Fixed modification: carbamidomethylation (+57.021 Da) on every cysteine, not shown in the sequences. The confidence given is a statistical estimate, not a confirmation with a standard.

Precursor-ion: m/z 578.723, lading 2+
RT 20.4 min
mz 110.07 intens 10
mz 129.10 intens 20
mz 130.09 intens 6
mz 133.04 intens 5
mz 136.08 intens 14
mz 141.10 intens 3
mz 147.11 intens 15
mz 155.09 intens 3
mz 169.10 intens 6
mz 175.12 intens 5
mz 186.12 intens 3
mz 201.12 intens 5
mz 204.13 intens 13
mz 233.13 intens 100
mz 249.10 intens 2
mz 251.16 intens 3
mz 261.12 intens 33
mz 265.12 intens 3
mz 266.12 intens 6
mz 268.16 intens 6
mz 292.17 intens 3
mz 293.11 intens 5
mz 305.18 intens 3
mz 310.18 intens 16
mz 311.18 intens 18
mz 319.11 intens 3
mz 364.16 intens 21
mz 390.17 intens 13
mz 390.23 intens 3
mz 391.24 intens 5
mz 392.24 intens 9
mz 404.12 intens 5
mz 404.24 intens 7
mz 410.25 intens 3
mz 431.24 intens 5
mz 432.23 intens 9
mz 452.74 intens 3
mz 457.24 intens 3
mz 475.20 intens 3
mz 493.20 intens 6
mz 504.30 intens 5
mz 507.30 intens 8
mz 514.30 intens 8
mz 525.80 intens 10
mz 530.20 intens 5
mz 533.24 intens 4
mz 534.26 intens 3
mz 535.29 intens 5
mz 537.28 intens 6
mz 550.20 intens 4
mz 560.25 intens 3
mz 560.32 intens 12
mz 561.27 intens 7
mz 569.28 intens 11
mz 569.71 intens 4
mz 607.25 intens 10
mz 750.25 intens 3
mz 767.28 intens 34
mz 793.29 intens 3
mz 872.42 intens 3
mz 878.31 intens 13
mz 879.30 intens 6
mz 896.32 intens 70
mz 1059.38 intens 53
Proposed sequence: not identified

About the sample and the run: The biological material was derived from Homo sapiens. The peptides result from digestion with trypsin. Frag. method: HCD.